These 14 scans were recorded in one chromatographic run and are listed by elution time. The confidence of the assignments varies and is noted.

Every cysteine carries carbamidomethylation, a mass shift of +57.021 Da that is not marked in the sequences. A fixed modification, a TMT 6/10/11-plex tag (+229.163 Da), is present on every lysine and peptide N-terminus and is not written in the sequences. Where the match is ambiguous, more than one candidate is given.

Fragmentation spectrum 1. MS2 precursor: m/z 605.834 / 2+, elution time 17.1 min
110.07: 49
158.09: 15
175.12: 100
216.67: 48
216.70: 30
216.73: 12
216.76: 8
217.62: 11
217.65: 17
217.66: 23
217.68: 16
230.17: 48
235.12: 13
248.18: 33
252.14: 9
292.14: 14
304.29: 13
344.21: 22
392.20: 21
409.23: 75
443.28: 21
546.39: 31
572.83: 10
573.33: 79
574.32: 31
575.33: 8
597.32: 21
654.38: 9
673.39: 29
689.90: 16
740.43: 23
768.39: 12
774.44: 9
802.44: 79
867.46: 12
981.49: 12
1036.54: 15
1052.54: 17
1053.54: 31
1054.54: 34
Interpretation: NVMVEPHR
Estimated probability: 99%
Other possibilities: none found
Ions assigned:
| m/z | ion |
|---|---|
| 175.12 | y1 |
| 409.23 | y3 |
| 768.39 | y6 |
| 867.46 | y7 |
| 344.21 | b1 |
| 443.28 | b2 |
| 574.32 | b3 |
| 673.39 | b4 |
| 802.44 | b5 |
| 1036.54 | b7 |
| 158.09 | y1-17 |
| 392.20 | y3-17 |
| 774.44 | a5 |
| 597.32 | parent-17^2 |
| 235.12 | int. PH |
| 110.07 | Imm-H |
| 230.17 | whole tag |

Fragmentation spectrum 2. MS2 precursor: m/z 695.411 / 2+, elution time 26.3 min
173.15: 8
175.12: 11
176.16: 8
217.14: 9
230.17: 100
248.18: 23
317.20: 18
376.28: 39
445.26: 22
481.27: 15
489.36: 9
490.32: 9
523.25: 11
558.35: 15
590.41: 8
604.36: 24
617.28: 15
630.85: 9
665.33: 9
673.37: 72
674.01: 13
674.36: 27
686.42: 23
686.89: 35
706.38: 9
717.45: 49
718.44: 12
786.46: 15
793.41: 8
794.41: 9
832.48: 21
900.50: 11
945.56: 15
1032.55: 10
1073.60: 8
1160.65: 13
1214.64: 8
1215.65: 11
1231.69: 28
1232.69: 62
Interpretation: SQLDINNK
Estimated probability: 99%
Other possibilities: none found
Ions assigned:
| m/z | ion |
|---|---|
| 376.28 | y1 |
| 490.32 | y2 |
| 604.36 | y3 |
| 717.45 | y4 |
| 832.48 | y5 |
| 945.56 | y6 |
| 317.20 | b1 |
| 445.26 | b2 |
| 558.35 | b3 |
| 673.37 | b4 |
| 786.46 | b5 |
| 900.50 | b6 |
| 686.89 | parent-17^2 |
| 230.17 | whole tag |

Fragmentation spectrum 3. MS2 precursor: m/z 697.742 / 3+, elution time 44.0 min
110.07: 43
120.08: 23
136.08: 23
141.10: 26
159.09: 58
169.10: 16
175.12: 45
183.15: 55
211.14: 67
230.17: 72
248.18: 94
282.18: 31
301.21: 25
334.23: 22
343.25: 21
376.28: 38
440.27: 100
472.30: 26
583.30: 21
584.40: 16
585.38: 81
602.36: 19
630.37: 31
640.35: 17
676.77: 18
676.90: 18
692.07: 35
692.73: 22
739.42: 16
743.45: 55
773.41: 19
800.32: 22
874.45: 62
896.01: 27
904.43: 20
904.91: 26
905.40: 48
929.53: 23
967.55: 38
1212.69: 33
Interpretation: APIRPDIVNFVHTNLR
Estimated probability: 90%
Other possibilities: none found
Ions assigned:
| m/z | ion |
|---|---|
| 175.12 | y1 |
| 640.35 | y5 |
| 739.42 | y6 |
| 1212.69 | y10 |
| 896.01 | y15^2 |
| 301.21 | b1 |
| 334.23 | b4^2 |
| 440.27 | b6^2 |
| 676.90 | b10^2 |
| 692.07 | parent-17^3 |
| 110.07 | Imm-H |
| 120.08 | Imm-F |
| 230.17 | whole tag |

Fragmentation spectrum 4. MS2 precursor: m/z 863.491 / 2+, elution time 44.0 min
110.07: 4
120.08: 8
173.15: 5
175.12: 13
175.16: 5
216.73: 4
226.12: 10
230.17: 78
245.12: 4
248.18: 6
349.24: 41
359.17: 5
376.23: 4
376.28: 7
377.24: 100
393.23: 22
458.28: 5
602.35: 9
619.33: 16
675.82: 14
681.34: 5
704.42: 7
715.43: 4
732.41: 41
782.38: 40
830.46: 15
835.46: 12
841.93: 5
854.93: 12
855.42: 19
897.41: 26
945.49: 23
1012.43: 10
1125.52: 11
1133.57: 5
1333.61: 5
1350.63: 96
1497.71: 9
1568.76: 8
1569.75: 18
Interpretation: LDLSENQIQAIPR
Estimated probability: 60%
Other possibilities: none found
Ions assigned:
| m/z | ion |
|---|---|
| 175.12 | y1 |
| 458.28 | b2 |
| 230.17 | whole tag |
Apparently also in the isolation window: FPQLDDTSFANSR, 2+, precursor 863.94. Ions: b3 602.35, y6 681.34, b4 715.43, y7 782.38, b5 830.46, y8 897.41, b6 945.49, y9 1012.43, y10 1125.52, b8 1133.57, y12 1350.63

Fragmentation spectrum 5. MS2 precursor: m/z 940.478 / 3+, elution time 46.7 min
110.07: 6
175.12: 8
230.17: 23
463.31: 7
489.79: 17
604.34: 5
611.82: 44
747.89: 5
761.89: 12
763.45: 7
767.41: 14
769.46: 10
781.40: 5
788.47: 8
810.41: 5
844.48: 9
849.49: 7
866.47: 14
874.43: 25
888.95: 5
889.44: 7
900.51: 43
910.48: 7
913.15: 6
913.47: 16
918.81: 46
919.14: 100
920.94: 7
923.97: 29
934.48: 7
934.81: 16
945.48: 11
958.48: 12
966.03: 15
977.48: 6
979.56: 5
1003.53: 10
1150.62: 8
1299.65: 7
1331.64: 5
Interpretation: EFKDEDWNM[+15.9949]GNIVYTLTNR
Estimated probability: 99%
Other possibilities: none found
Ions assigned:
| m/z | ion |
|---|---|
| 175.12 | y1 |
| 604.34 | y5 |
| 767.41 | y6 |
| 866.47 | y7 |
| 979.56 | y8 |
| 1150.62 | y10 |
| 489.79 | b4^2 |
| 611.82 | b6^2 |
| 761.89 | b8^2 |
| 920.94 | b11^2 |
| 977.48 | b12^2 |
| 919.14 | parent-64^3 |
| 934.81 | parent-17^3 |
| 230.17 | whole tag |

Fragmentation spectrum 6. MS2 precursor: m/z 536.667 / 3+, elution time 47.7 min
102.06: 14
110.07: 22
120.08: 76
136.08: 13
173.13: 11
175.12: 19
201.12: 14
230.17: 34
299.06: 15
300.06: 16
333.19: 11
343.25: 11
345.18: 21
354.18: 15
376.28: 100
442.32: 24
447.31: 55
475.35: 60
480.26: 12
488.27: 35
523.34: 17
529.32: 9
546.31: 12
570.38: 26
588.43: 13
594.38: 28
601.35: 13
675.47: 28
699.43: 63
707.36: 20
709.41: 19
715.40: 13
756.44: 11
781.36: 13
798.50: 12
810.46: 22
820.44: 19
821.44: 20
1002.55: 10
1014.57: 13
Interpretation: TM[+15.9949]QTLLSLVK
Estimated probability: 99%
Other possibilities: none found
Ions assigned:
| m/z | ion |
|---|---|
| 376.28 | y1 |
| 475.35 | y2 |
| 588.43 | y3 |
| 675.47 | y4 |
| 707.36 | b4 |
| 820.44 | b5 |
| 1002.55 | b7-18 |
| 230.17 | whole tag |
Apparently also in the isolation window: LVQEVTDFAK, 3+, precursor 536.65. Ions: b2 442.32, y2 447.31, b3 570.38, y3 594.38, b4 699.43, y4 709.41, b5 798.50, y5 810.46, b7 1014.57

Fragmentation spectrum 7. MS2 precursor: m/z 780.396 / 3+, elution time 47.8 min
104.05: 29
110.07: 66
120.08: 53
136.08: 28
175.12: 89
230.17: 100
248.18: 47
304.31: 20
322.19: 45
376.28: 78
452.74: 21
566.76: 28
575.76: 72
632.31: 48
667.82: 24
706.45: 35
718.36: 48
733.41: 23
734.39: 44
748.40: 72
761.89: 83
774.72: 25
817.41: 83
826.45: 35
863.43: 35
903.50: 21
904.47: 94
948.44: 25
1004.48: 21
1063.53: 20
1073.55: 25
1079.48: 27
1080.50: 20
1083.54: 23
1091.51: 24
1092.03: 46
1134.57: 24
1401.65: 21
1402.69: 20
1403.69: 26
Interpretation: CQALDMMISRPPGFSPFR
Estimated probability: 90%
Other possibilities: none found
Ions assigned:
| m/z | ion |
|---|---|
| 175.12 | y1 |
| 322.19 | y2 |
| 904.47 | y8 |
| 452.74 | y8^2 |
| 761.89 | y13^2 |
| 817.41 | b5 |
| 948.44 | b6 |
| 1079.48 | b7 |
| 718.36 | b10^2 |
| 774.72 | parent-17^3 |
| 104.05 | Imm-M |
| 120.08 | Imm-F |
| 230.17 | whole tag |

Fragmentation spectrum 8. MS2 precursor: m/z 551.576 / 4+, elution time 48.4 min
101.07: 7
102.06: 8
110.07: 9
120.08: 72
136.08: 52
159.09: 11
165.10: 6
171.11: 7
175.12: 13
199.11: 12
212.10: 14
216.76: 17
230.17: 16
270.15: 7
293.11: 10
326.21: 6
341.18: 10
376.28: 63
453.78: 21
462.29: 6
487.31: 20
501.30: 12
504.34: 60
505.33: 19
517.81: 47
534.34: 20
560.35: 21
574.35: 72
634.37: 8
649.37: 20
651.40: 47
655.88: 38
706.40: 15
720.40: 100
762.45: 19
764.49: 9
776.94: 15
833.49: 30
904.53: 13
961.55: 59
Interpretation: GFKDQIYEIFQK
Estimated probability: 99%
Other possibilities: none found
Ions assigned:
| m/z | ion |
|---|---|
| 376.28 | y1 |
| 504.34 | y2 |
| 651.40 | y3 |
| 326.21 | y3^2 |
| 764.49 | y4 |
| 453.78 | b4^2 |
| 517.81 | b5^2 |
| 574.35 | b6^2 |
| 655.88 | b7^2 |
| 720.40 | b8^2 |
| 776.94 | b9^2 |
| 487.31 | y2-17 |
| 634.37 | y3-17 |
| 293.11 | int. YE |
| 505.33 | int. FK |
| 101.07 | Imm-Q |
| 102.06 | Imm-E |
| 120.08 | Imm-F |
| 136.08 | Imm-Y |
| 230.17 | whole tag |

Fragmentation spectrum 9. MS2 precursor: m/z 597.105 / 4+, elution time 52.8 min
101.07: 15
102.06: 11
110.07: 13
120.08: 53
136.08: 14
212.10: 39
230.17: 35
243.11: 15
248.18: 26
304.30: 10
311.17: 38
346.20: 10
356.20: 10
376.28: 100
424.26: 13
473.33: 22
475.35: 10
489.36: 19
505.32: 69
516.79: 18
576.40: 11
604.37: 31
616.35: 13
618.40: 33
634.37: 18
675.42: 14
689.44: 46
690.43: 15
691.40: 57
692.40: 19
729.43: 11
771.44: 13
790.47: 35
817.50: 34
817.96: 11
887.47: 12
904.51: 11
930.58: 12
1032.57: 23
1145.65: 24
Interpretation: LYQGVNQLPNVIQALEK
Estimated probability: 99%
Other possibilities: none found
Ions assigned:
| m/z | ion |
|---|---|
| 376.28 | y1 |
| 505.32 | y2 |
| 618.40 | y3 |
| 689.44 | y4 |
| 817.50 | y5 |
| 930.58 | y6 |
| 634.37 | b3 |
| 691.40 | b4 |
| 790.47 | b5 |
| 904.51 | b6 |
| 1032.57 | b7 |
| 1145.65 | b8 |
| 887.47 | b6-17 |
| 212.10 | int. PN |
| 243.11 | int. NQ |
| 311.17 | int. PNV |
| 356.20 | int. NQL |
| 424.26 | int. LPNV |
| 101.07 | Imm-Q |
| 102.06 | Imm-E |
| 136.08 | Imm-Y |
| 230.17 | whole tag |

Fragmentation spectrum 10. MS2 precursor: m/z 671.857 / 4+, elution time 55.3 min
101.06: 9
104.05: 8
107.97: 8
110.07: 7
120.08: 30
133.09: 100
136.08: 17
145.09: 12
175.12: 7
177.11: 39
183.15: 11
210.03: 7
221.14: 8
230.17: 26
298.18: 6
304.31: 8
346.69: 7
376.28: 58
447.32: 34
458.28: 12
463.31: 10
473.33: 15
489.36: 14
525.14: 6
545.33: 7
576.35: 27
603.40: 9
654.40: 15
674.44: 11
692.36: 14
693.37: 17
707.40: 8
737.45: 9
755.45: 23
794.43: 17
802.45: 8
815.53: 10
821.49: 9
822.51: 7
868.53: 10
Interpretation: DIPVTIM[+15.9949]DVFDQSALSMEAK
Estimated probability: 90%
Other possibilities: none found
Ions assigned:
| m/z | ion |
|---|---|
| 376.28 | y1 |
| 447.32 | y2 |
| 576.35 | y3 |
| 707.40 | y4 |
| 794.43 | y5 |
| 458.28 | b2 |
| 654.40 | b4 |
| 755.45 | b5 |
| 868.53 | b6 |
| 737.45 | b5-18 |
| 298.18 | int. PVT |
| 104.05 | Imm-M |
| 120.08 | Imm-F |
| 230.17 | whole tag |

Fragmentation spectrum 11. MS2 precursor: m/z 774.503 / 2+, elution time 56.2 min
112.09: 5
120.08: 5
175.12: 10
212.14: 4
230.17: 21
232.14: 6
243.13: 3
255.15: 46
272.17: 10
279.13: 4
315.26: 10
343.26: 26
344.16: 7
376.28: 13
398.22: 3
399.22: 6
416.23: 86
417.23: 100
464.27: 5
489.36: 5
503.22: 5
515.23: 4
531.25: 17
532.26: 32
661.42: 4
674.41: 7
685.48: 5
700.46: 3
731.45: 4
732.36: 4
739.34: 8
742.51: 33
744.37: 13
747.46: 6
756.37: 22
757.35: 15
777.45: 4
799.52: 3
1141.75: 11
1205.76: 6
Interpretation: LPFLVM[+15.9949]IIK
Estimated probability: 90%
Other possibilities: none found
Ions assigned:
| m/z | ion |
|---|---|
| 376.28 | y1 |
| 489.36 | y2 |
| 1205.76 | y8 |
| 343.26 | b1 |
| 700.46 | b4 |
| 799.52 | b5 |
| 685.48 | y4-64 |
| 1141.75 | y8-64 |
| 315.26 | a1 |
| 742.51 | parent-64^2 |
| 120.08 | Imm-F |
| 230.17 | whole tag |

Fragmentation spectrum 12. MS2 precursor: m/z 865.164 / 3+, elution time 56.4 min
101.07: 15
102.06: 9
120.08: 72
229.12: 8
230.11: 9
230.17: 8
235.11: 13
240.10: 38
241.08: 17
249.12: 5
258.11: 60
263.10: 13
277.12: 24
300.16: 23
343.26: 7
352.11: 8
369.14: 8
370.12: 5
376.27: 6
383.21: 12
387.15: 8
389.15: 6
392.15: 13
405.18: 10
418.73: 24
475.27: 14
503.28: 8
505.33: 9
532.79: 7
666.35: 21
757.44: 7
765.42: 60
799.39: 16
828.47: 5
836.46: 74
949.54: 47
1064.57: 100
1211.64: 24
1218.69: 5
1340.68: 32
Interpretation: DAILDALENLTADEFKK
Estimated probability: 90%
Other possibilities: none found
Ions assigned:
| m/z | ion |
|---|---|
| 376.27 | y1 |
| 505.33 | y4^2 |
| 757.44 | b5 |
| 828.47 | b6 |
| 102.06 | Imm-E |
| 120.08 | Imm-F |
| 230.17 | whole tag |

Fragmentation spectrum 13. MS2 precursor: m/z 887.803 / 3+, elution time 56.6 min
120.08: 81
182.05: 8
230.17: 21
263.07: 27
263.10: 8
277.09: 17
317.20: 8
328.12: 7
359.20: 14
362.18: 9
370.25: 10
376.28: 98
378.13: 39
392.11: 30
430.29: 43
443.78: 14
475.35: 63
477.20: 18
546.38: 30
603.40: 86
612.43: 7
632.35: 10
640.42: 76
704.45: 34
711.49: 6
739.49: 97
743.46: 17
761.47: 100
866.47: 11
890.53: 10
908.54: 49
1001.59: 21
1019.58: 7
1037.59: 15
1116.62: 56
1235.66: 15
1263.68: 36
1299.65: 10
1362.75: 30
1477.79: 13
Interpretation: SLPIVFDDFVDM[+15.9949]EFGTGAVK
Estimated probability: 99%
Other possibilities: none found
Ions assigned:
| m/z | ion |
|---|---|
| 376.28 | y1 |
| 475.35 | y2 |
| 546.38 | y3 |
| 603.40 | y4 |
| 704.45 | y5 |
| 761.47 | y6 |
| 908.54 | y7 |
| 1037.59 | y8 |
| 1299.65 | y10 |
| 317.20 | b1 |
| 430.29 | b2 |
| 640.42 | b4 |
| 739.49 | b5 |
| 1001.59 | b7 |
| 1116.62 | b8 |
| 1263.68 | b9 |
| 1362.75 | b10 |
| 1477.79 | b11 |
| 743.46 | y6-18 |
| 890.53 | y7-18 |
| 1019.58 | y8-18 |
| 612.43 | a4 |
| 711.49 | a5 |
| 866.47 | parent-64^3 |
| 263.07 | int. DM[+15.9949] |
| 263.10 | int. FD |
| 277.09 | int. M[+15.9949]E |
| 378.13 | int. FDD |
| 392.11 | int. DM[+15.9949]E |
| 477.20 | int. VFDD |
| 120.08 | Imm-F |
| 230.17 | whole tag |

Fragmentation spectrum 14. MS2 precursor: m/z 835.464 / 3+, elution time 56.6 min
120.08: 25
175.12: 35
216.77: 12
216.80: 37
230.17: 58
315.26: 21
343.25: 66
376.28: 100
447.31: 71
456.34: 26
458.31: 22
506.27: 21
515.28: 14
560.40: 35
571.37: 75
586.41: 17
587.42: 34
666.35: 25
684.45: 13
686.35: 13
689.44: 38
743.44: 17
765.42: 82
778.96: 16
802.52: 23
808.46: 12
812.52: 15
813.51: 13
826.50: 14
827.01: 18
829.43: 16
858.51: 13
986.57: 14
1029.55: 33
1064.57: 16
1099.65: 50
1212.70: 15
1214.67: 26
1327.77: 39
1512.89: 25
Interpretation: EVENQSICSLAELLELAK
Estimated probability: 90%
Other possibilities: none found
Ions assigned:
| m/z | ion |
|---|---|
| 376.28 | y1 |
| 447.31 | y2 |
| 560.40 | y3 |
| 689.44 | y4 |
| 802.52 | y5 |
| 458.31 | y6^2 |
| 829.43 | b5 |
| 1029.55 | b7 |
| 1064.57 | y17-18^2 |
| 230.17 | whole tag |

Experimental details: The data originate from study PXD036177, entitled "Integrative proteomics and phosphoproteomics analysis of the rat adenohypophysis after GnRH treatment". Organism(s): Rattus norvegicus. Sample conditions: material: adenohypophysis; multiplexed conditions: negative control and GnRH (gonadorelin) treated. Cleaved with trypsin. Note that the data were acquired on Q Exactive HF with HCD fragmentation.